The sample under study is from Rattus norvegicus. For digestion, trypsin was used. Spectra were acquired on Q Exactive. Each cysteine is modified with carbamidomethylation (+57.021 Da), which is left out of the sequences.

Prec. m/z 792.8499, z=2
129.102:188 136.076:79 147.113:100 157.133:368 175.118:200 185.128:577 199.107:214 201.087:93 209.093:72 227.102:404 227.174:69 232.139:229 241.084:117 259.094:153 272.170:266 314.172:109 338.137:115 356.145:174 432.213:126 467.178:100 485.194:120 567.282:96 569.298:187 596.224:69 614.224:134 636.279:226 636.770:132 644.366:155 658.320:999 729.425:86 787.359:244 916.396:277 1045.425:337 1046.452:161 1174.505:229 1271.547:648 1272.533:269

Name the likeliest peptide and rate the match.
LAEPEEEEPEAEGR
Reliability: firm

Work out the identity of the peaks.
y6 at 658.320, y11 at 1271.547, b2 at 185.128, int. EP at 227.102, a2 at 157.133, y9 at 1045.425, y8 at 916.396, y7 at 787.359, y10 at 1174.505, y2 at 232.139, y11++ at 636.279, int. EP-CO at 199.107, y1 at 175.118, int. EPE at 356.145, int. EE at 259.094, y4 at 432.213, int. EE-H2O at 241.084, int. EPE-H2O at 338.137, b3 at 314.172, int. AE at 201.087, int. EP-H2O at 209.093

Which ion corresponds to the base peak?
The peak at m/z 658.320 comes from y6, that is, the last 6 residues (PEAEGR), charge 1+.

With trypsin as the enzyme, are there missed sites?
None present.

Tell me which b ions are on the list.
b2 and b3.

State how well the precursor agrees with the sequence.
Error -6.2 ppm vs. calculated m/z 792.8548.